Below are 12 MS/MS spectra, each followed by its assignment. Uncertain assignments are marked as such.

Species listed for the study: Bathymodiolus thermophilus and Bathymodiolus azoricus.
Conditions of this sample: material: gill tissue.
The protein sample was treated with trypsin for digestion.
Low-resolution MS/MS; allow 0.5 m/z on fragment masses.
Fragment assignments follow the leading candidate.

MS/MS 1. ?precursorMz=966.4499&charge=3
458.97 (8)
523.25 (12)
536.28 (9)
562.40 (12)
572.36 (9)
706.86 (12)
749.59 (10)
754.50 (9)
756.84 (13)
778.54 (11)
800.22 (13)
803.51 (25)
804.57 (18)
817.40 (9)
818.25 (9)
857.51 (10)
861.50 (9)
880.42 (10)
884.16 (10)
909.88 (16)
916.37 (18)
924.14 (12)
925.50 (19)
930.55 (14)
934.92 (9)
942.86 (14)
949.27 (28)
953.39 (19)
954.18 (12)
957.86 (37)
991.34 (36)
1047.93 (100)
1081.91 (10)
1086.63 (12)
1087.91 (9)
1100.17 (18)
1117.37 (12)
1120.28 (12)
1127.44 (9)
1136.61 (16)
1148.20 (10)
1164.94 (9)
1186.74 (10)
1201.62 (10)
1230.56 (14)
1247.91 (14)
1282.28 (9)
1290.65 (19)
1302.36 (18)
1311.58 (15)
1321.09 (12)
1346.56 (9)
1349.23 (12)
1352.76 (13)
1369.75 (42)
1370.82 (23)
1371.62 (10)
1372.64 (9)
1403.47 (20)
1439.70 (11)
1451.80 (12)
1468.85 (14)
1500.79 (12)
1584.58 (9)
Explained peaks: y8 = 803.51 | y10++ = 523.25 | y12 = 1230.56 | y25++ = 1349.23 | b12 = 1302.36 | b13 = 1403.47 | b19++ = 1047.93 | b24++ = 1282.28 | y9++ or b9++ = 458.97 | y9 or b9 = 916.37 | b18++ or y18++ = 991.34
First choice: TVVVDDN(+0.98)GDWSLTYTANEIPADNATSK
Chance of being right: 70%
Alternative assignments: none of these 30%

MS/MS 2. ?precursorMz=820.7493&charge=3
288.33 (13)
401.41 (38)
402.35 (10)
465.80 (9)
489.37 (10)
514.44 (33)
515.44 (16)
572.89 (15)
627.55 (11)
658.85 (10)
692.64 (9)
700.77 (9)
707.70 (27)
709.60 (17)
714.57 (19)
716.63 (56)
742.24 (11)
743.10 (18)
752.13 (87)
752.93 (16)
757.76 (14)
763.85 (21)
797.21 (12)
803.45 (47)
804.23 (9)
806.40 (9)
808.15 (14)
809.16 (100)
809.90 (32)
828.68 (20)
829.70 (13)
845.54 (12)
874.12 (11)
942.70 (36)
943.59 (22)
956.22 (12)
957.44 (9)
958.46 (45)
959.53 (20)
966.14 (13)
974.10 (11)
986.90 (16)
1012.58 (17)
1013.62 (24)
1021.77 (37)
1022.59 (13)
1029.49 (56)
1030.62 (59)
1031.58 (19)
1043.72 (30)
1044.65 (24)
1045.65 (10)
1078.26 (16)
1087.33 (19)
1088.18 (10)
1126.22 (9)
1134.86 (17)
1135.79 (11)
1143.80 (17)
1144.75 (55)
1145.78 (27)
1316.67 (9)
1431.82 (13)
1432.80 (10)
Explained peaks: y2 = 288.33 | y3 = 401.41 | y4 = 514.44 | y5 = 627.55 | y6 = 714.57 | y7 = 828.68 | y8 = 942.70 | y9 = 1043.72 | y10 = 1144.75 | y13 = 1431.82 | y13++ = 716.63 | y14++ = 752.13 | y18++ = 986.90 | y22+++ = 797.21 | b5 = 489.37 | b8 = 845.54 | b9 = 958.46 | b10 = 1029.49 | b13 = 1316.67 | b14++ = 709.60 | b17++ = 874.12 | b19++ = 974.10 | b20++ = 1030.62 | b21++ = 1087.33 | b22++ = 1143.80 | y14-H2O++ = 743.10 | b10-NH3 = 1012.58 | b20-H2O++ = 1021.77 | b21-H2O++ = 1078.26 | b22-H2O++ = 1134.86 | b11++ or y10++ = 572.89 | b13++ or y12++ = 658.85 | y3 M+1 = 402.35 | y7 M+1 = 829.70 | y8 M+1 = 943.59 | b9 M+1 = 959.53 | y9 M+1 = 1044.65 | y10 M+1 = 1145.78 | y13 M+1 = 1432.80
First choice: ATSNDKNNIAN(+0.98)GDTTNNSLIIIR
Chance of being right: 80%
Alternative assignments: ATSNDKNNIANGDTTNN(+0.98)SLIIIR 10%; ATSNDKNNIANGDTTN(+0.98)NSLIIIR 5%

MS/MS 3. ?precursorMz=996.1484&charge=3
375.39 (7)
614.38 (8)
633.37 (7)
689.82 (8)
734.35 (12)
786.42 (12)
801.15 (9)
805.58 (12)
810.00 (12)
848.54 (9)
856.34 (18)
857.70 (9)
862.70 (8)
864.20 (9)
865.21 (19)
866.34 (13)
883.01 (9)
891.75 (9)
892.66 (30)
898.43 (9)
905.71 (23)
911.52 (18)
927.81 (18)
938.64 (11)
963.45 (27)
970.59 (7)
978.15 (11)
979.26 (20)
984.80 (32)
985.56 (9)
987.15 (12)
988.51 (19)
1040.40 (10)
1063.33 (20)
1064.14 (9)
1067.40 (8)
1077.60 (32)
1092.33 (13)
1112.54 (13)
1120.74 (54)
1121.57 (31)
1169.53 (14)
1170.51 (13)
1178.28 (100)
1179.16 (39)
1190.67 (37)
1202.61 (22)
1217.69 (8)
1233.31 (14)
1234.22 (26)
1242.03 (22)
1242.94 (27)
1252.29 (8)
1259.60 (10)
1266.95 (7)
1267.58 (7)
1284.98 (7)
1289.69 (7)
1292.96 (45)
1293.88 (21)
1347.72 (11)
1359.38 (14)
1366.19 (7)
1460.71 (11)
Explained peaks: y10 = 988.51 | y13++ = 689.82 | y17++ = 892.66 | y18++ = 927.81 | y19++ = 984.80 | y22++ = 1120.74 | y23++ = 1178.28 | y24++ = 1242.03 | y25++ = 1292.96 | y26++ = 1366.19 | y28+++ = 963.45 | b14 = 1347.72 | y10-H2O = 970.59 | b6-H2O = 614.38 | b23-H2O++ = 1190.67 | b8-NH3 or y8-H2O = 786.42 | b21++ or y21++ = 1092.33
First choice: VGVFTQNGSQNASGNFFN(+0.98)KPSTNVNASAK
Chance of being right: 50%
Alternative assignments: VGVFTQN(+0.98)GSQNASGNFFNKPSTNVNASAK 20%; VGVFTQNGSQNASGN(+0.98)FFNKPSTNVNASAK 15%; VGVFTQNGSQN(+0.98)ASGNFFNKPSTNVNASAK 5%

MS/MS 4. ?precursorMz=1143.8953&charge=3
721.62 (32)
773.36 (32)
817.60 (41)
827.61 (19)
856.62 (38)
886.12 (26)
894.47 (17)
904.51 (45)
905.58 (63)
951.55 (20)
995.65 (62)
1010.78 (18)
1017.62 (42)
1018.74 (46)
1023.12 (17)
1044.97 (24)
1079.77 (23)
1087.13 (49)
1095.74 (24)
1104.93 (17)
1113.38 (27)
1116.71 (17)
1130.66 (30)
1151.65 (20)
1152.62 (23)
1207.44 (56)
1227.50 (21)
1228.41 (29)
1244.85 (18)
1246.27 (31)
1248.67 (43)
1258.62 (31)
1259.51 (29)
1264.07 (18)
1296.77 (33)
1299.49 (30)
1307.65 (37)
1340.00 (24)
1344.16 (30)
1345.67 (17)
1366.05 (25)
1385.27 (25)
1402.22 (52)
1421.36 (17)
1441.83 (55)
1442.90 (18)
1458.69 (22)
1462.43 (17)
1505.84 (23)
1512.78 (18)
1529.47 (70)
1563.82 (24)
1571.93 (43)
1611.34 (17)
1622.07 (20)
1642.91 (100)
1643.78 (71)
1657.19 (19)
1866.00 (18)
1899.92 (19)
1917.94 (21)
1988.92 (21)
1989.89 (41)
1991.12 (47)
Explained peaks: y8 = 817.60 | y9 = 904.51 | y10 = 1017.62 | y11 = 1130.66 | y14 = 1441.83 | y14++ = 721.62 | y15 = 1512.78 | b13 = 1258.62 | b19 = 1917.94 | b20 = 1988.92 | b24++ = 1207.44 | b25++ = 1264.07 | b19-H2O = 1899.92 | b13 M+1 = 1259.51 | y14 M+1 = 1442.90
First choice: DLAGN(+0.98)GVVESSNNQAIDTMAPTLIISDDNVGAVK
Chance of being right: 25%
Alternative assignments: DLAGNGVVESSNN(+0.98)QAIDTMAPTLIISDDNVGAVK 15%; DLAGNGVVESSN(+0.98)NQAIDTMAPTLIISDDNVGAVK 15%; DLAGNGVVESSNNQ(+0.98)AIDTMAPTLIISDDNVGAVK 5%; none of these 40%

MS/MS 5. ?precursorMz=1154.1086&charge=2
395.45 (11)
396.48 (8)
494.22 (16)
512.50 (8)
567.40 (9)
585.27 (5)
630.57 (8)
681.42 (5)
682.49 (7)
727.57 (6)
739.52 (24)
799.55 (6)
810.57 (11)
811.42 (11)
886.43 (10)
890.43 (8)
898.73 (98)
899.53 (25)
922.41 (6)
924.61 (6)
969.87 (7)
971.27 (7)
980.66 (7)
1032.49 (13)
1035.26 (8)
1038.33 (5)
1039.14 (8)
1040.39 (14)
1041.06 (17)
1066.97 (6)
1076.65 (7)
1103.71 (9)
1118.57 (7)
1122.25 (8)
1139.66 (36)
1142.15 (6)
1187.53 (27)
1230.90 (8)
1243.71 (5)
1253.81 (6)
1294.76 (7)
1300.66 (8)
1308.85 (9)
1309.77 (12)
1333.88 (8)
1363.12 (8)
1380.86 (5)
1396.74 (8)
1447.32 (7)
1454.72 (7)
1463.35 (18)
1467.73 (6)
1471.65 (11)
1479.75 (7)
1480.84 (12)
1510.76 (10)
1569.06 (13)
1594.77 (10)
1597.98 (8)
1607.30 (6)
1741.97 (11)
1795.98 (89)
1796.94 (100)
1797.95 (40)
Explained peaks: y5 = 567.40 | y7 = 739.52 | y8 = 810.57 | y11 = 1139.66 | y13 = 1309.77 | y14 = 1396.74 | y15 = 1510.76 | y16++ = 799.55 | y18 = 1795.98 | y18++ = 898.73 | y21++ = 1041.06 | b5 = 512.50 | b16 = 1569.06 | b4-H2O = 395.45 | b10-H2O = 980.66 | b15-H2O = 1479.75 | b15-NH3 = 1480.84 | y18 M+1 = 1796.94
First choice: LIVSVPTSNSGITDIAGN(+0.98)AYSVK
Chance of being right: 95%
Calculated monoisotopic mass: 2306.2006 Da
Intensity explained: 52%

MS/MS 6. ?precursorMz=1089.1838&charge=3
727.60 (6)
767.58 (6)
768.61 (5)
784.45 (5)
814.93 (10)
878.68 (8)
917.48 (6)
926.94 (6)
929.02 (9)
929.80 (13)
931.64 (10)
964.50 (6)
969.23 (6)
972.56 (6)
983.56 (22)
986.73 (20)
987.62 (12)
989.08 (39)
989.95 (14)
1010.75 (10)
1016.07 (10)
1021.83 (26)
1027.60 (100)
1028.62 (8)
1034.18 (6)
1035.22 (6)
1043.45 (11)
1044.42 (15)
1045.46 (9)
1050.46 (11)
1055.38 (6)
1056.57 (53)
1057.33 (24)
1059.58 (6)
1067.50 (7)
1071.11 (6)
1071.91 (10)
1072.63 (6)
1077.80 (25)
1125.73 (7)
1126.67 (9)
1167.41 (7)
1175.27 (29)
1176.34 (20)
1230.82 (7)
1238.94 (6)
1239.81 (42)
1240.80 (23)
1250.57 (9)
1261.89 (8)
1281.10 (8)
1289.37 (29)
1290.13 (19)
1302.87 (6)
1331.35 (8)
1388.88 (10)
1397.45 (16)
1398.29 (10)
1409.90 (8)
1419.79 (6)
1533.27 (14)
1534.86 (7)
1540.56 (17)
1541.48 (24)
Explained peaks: y7 = 767.58 | y9 = 1010.75 | y10 = 1125.73 | y14++ = 814.93 | y16++ = 929.02 | y17++ = 986.73 | y18++ = 1043.45 | y20++ = 1175.27 | y21++ = 1239.81 | y22++ = 1289.37 | y24+++ = 931.64 | y26+++ = 989.08 | y27++ = 1540.56 | y27+++ = 1027.60 | y28+++ = 1056.57 | b9 = 917.48 | b19++ = 1071.11
First choice: VSN(+0.98)GDNTVEYTIDNDKFNIDKDTGVVTYK
Chance of being right: 45%
Alternative assignments: VSNGDN(+0.98)TVEYTIDNDKFNIDKDTGVVTYK 25%; VSNGDNTVEYTIDNDKFN(+0.98)IDKDTGVVTYK 10%; none of these 20%

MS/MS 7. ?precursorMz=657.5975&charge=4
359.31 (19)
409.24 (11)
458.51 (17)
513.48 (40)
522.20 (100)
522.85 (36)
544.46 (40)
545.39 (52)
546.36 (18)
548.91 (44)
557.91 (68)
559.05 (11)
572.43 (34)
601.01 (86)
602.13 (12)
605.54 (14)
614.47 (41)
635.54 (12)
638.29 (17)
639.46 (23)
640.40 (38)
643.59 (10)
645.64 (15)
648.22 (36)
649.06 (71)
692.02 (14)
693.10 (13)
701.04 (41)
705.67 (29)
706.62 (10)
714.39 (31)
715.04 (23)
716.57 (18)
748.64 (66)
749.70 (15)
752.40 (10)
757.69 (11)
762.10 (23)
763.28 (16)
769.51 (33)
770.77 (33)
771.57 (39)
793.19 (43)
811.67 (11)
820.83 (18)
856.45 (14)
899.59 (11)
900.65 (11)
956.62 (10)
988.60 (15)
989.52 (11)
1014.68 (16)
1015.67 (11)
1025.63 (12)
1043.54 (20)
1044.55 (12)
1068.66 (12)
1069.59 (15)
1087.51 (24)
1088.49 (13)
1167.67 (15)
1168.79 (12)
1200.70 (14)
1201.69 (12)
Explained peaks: y5 = 544.46 | y7 = 716.57 | y8++ = 409.24 | y10 = 1043.54 | y11++ = 557.91 | y12++ = 614.47 | y14++ = 714.39 | y15++ = 770.77 | y16++ = 820.83 | b5 = 572.43 | b9 = 988.60 | b10 = 1087.51 | b11 = 1200.70 | b13++ = 701.04 | b14++ = 757.69 | b15++ = 793.19 | b18++ = 956.62 | y10-H2O = 1025.63 | b10-H2O = 1069.59 | b13-H2O++ = 692.02 | b14-H2O++ = 748.64 | b9 M+1 = 989.52 | y10 M+1 = 1044.55 | b10 M+1 = 1088.49 | b11 M+1 = 1201.69
First choice: IETDIDATEVILSLAPETN(+0.98)GQVAVK
Chance of being right: 40%
Alternative assignments: IETDIDATEVILSLAPETNGQ(+0.98)VAVK 30%; none of these 30%

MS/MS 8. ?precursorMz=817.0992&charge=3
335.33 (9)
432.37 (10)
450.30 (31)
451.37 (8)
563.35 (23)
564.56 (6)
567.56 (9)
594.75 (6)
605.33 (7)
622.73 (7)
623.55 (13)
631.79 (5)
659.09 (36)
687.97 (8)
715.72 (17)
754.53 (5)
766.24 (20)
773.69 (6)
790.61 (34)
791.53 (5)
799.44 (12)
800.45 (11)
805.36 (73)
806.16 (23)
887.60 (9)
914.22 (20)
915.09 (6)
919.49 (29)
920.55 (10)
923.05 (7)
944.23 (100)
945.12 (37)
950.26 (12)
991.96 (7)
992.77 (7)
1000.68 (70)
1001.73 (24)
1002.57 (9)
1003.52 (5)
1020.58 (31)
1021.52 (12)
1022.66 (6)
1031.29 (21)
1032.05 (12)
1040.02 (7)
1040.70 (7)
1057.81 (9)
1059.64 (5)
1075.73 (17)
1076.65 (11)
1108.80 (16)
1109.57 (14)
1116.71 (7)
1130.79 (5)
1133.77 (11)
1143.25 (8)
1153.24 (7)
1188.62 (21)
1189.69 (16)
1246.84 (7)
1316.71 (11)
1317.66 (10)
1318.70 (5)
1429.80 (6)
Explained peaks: y3 = 335.33 | y4 = 450.30 | y5 = 563.35 | y8 = 919.49 | y9 = 1020.58 | y10 = 1133.77 | y10++ = 567.56 | y12++ = 631.79 | y13++ = 687.97 | y18++ = 923.05 | y20++ = 1040.02 | b6 = 605.33 | b11 = 1075.73 | b12 = 1188.62 | b12++ = 594.75 | b13++ = 623.55 | b14 = 1316.71 | b14++ = 659.09 | b15 = 1429.80 | b15++ = 715.72 | b16++ = 766.24 | b19++ = 944.23 | b20++ = 1000.68 | b22++ = 1108.80 | y4-H2O = 432.37 | y10-NH3 = 1116.71 | y18-H2O++ = 914.22 | y20-H2O++ = 1031.29 | b23-H2O++ = 1143.25 | y7 or b8 = 790.61 | b18++ or b9-H2O = 887.60 | y4 M+1 = 451.37 | y8 M+1 = 920.55 | y9 M+1 = 1021.52 | b11 M+1 = 1076.65 | b12 M+1 = 1189.69 | b14 M+1 = 1317.66
First choice: IGTVYAGQN(+0.98)GIIGALTENLIDTSK
Chance of being right: 65%
Alternative assignments: IGTVYAGQ(+0.98)NGIIGALTENLIDTSK 15%; none of these 20%

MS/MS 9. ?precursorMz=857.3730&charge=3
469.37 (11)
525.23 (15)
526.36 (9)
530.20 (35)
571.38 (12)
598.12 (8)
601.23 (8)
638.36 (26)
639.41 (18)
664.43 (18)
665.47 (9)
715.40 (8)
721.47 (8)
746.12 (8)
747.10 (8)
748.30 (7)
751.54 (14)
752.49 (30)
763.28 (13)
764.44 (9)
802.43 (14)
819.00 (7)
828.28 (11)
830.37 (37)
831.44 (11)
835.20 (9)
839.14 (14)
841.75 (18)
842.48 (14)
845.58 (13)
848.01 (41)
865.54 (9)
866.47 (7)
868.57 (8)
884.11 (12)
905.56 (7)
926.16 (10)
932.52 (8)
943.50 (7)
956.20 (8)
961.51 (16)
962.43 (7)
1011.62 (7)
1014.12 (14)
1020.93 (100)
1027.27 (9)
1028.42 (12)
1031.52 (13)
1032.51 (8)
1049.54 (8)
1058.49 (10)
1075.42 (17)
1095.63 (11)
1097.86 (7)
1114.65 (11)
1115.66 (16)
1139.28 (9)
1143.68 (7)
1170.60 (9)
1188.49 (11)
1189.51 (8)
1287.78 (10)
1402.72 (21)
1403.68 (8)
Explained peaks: y4 = 530.20 | y5 = 601.23 | y6 = 715.40 | y7 = 830.37 | y8 = 943.50 | y9 = 1058.49 | y14++ = 835.20 | y18++ = 1014.12 | y21++ = 1170.60 | b10 = 1049.54 | b13++ = 721.47 | b19++ = 1020.93 | y13-H2O++ = 752.49 | b10-H2O = 1031.52 | y7 M+1 = 831.44 | b10-H2O M+1 = 1032.51
First choice: VMAEIN(+0.98)GGEFNDYADIDNAPEER
Chance of being right: 90%
Calculated monoisotopic mass: 2569.0915 Da
Intensity explained: 35%

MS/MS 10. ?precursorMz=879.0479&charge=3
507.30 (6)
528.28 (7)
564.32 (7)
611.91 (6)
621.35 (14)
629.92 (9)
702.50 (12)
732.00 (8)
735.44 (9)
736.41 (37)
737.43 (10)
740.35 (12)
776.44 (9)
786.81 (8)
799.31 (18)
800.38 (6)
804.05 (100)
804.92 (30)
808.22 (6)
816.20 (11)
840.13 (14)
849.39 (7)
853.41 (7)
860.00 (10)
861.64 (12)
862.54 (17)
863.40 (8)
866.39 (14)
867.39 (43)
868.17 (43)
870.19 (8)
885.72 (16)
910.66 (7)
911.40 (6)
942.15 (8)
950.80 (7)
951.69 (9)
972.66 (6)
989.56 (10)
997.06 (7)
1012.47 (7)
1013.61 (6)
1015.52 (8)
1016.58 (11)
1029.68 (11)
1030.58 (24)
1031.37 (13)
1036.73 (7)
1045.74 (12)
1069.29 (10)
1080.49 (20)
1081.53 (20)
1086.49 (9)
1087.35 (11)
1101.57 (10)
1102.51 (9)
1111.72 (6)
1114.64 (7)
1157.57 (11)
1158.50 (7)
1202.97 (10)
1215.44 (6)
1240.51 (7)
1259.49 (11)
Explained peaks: y5 = 507.30 | y6 = 564.32 | y7 = 621.35 | y8 = 735.44 | y9 = 866.39 | y17++ = 868.17 | y20++ = 997.06 | b5 = 528.28 | b8 = 799.31 | b10 = 1015.52 | b11 = 1086.49 | b12 = 1157.57 | b13++ = 629.92 | b16++ = 804.05 | b17++ = 885.72 | b20++ = 1036.73 | y9-NH3 = 849.39 | y10-NH3 = 1012.47 | b14-H2O++ = 702.50 | b18-H2O++ = 942.15 | b8 M+1 = 800.38 | y10-NH3 M+1 = 1013.61 | b12 M+1 = 1158.50
First choice: N(+0.98)GNQIDGVTDAATYNAYMNGGSEGSK
Chance of being right: 70%
Alternative assignments: NGN(+0.98)QIDGVTDAATYNAYMNGGSEGSK 15%; NGNQ(+0.98)IDGVTDAATYNAYMNGGSEGSK 5%

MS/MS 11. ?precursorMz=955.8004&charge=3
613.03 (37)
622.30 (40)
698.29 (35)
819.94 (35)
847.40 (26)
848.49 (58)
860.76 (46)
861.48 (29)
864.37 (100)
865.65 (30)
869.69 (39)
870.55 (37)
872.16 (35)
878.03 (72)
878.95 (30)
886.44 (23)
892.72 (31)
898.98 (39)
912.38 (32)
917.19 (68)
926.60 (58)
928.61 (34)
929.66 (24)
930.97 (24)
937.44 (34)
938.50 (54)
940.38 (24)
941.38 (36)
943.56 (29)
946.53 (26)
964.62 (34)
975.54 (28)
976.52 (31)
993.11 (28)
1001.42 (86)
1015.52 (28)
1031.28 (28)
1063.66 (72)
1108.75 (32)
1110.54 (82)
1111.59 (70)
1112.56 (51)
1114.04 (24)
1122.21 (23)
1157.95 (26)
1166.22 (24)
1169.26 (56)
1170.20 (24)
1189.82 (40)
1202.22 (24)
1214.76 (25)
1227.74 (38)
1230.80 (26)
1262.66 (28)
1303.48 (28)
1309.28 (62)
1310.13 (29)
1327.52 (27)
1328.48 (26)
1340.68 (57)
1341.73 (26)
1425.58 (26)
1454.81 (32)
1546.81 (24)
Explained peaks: y6 = 622.30 | y8 = 864.37 | y10 = 1110.54 | y17++ = 940.38 | y21++ = 1169.26 | b12 = 1227.74 | b13 = 1340.68 | b14 = 1454.81 | b17++ = 878.03 | b19++ = 1001.42 | b21++ = 1122.21 | b25++ = 1309.28 | y8-NH3 = 847.40 | y9-NH3 = 946.53 | b13 M+1 = 1341.73
First choice: VIGNSGDKVDIELNDNAFVQNSASETK at M+1
Chance of being right: 65%
Alternative assignments: VIGNSGDKVDIELNDNAFVQN(+0.98)SASETK 10%; VIGN(+0.98)SGDKVDIELNDNAFVQNSASETK 5%; none of these 20%

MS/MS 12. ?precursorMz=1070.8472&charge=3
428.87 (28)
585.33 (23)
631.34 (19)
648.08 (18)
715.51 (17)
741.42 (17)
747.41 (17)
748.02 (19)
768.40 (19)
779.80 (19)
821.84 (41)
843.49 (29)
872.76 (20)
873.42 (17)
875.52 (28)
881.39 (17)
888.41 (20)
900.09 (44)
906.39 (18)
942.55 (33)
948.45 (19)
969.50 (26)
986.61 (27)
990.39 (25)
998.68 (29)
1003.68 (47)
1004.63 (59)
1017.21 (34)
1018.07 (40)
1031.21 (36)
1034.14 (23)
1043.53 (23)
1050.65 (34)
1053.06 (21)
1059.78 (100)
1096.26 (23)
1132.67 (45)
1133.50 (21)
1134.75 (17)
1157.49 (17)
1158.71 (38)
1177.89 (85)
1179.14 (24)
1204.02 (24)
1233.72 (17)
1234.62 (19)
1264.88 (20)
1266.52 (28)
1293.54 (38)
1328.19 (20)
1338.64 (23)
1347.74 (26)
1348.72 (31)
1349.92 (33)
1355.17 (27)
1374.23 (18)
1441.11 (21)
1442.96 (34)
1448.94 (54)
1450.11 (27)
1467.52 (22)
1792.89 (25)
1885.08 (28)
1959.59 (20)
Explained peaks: y7 = 747.41 | y8 = 875.52 | y9 = 1003.68 | y10 = 1132.67 | y11 = 1233.72 | y12 = 1347.74 | y17++ = 969.50 | y21++ = 1177.89 | y27+++ = 1004.63 | b10 = 1043.53 | b11 = 1158.71 | y9-NH3 = 986.61 | b19-H2O++ = 1031.21 | b27-H2O++ = 1467.52 | y13 or y26++ = 1448.94 | y10 M+1 = 1133.50
First choice: ISNDKDALGEN(+0.98)DNDFLTNTEQQTITATLK
Chance of being right: 40%
Alternative assignments: ISNDKDALGENDN(+0.98)DFLTNTEQQTITATLK 15%; ISNDKDALGENDNDFLTN(+0.98)TEQQTITATLK 15%; ISNDKDALGENDNDFLTNTEQ(+0.98)QTITATLK 5%; none of these 25%